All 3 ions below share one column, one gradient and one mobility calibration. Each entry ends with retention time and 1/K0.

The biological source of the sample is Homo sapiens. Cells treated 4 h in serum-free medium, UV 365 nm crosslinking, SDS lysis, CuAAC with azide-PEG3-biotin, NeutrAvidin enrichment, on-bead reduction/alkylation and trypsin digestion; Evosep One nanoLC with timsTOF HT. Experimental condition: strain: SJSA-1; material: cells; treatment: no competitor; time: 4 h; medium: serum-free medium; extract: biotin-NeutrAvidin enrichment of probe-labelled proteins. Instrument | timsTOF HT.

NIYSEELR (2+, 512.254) RT 7.8 min; 1/K0 = 0.904
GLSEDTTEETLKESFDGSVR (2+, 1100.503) RT 12.8 min; 1/K0 = 1.256
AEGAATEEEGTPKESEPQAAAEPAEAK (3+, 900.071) RT 5.3 min; 1/K0 = 1.069